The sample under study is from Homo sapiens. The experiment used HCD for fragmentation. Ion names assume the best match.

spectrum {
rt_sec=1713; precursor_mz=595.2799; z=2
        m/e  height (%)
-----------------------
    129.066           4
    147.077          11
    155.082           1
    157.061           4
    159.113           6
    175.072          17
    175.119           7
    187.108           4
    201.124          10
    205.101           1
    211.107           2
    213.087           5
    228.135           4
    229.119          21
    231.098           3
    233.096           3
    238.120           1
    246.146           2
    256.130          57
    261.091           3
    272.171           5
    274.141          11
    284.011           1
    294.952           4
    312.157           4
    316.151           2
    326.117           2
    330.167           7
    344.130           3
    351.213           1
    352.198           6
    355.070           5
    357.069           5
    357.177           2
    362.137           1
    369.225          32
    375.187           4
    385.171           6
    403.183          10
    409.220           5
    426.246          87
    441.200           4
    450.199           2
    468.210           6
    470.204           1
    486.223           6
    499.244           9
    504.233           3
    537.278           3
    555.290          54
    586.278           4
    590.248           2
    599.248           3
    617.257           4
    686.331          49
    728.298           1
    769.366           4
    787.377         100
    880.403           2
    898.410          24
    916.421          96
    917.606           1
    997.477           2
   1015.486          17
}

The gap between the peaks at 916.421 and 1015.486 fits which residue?
The spacing comes out at 99.065. That corresponds to valine (V), residue mass 99.068.

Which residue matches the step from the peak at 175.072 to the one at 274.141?
The distance between the peaks is 99.069, which fits the residue mass of valine (V), 99.068.

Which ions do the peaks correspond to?
175.12 = y1, 272.17 = y2, 369.23 = y3, 426.25 = y4, 555.29 = y5, 686.33 = y6, 787.38 = y7, 916.42 = y8, 1015.49 = y9, 175.07 = b2, 274.14 = b3, 403.18 = b4, 504.23 = b5, 351.21 = y3-H2O, 352.20 = y3-NH3, 409.22 = y4-NH3, 537.28 = y5-H2O, 769.37 = y7-H2O, 898.41 = y8-H2O, 450.20 = y8-NH3^2, 997.48 = y9-H2O, 499.24 = y9-H2O^2, 157.06 = b2-H2O, 256.13 = b3-H2O, 385.17 = b4-H2O, 486.22 = b5-H2O, 617.26 = b6-H2O, 147.08 = a2, 246.15 = a3, 375.19 = a4, 586.28 = precursor-H2O^2, 155.08 = int. GP, 159.11 = int. SV-CO, 187.11 = int. SV, 201.12 = int. VE-CO, 205.10 = int. TM-CO, 211.11 = int. VE-H2O, 213.09 = int. ET-H2O, 229.12 = int. VE, 231.10 = int. ET, 233.10 = int. TM, 261.09 = int. ME, 312.16 = int. VET-H2O, 316.15 = int. SVE, 330.17 = int. VET, 344.13 = int. ETM-H2O, 362.14 = int. ETM

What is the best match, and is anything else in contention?
1. SSVETMEGPPR (confidence 99%)

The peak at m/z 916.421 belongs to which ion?
The ion y8 gives the peak at m/z 916.421; it corresponds to the last 8 residues (ETMEGPPR), charge 1+.

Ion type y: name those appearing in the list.
y1, y2, y3, y4, y5, y6, y7, y8 and y9.